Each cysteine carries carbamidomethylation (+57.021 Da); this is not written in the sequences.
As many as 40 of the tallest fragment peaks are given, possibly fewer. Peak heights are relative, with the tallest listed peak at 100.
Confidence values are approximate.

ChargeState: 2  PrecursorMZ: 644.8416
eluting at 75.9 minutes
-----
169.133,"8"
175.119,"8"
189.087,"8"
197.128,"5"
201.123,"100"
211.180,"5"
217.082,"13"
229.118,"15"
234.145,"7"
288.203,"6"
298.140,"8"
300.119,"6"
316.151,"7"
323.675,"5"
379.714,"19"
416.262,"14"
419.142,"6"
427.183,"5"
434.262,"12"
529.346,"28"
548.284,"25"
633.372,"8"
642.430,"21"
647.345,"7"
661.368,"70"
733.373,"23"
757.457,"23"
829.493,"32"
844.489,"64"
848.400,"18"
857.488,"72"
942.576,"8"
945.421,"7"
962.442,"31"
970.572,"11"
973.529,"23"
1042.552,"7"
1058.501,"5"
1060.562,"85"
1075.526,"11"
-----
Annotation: 175.12 y1, 288.20 y2, 416.26 y3, 529.35 y4, 642.43 y5, 757.46 y6, 844.49 y7, 973.53 y8, 1060.56 y9, 229.12 b2, 316.15 b3, 1042.55 y9-H2O, 298.14 b3-H2O, 427.18 b4-H2O, 201.12 a2, 189.09 int. SE-CO, 217.08 int. SE, 419.14 int. SESD
Proposed sequence: DISESDIIQLR
Reliability: near certain, 99%
Molecular formula: C54H93N15O21 | Monoisotopic mass: 1287.6670 Da | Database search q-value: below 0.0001 | Protein: Uncharacterized protein (KIW84_066526, A0A9D5ABA5) | Stretches of unproven order: D1-I2
Probably mixed in: YRVEIPVINDSPDSLSK (3+), giving 234.15 y2, 434.26 y4, 548.28 b4, 661.37 b5, 733.37 y7, 848.40 y8, 857.49 b7, 962.44 y9, 970.57 b8, 1075.53 y10

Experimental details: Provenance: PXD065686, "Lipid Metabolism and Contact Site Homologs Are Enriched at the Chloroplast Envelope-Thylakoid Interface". Biological source: Lathyrus oleraceus. Sample details: material: chloroplast membrane fraction; extract: sucrose gradient membrane fraction, in-gel tryptic digest. Proteins were proteolysed with trypsin. Spectra were acquired on Orbitrap Eclipse.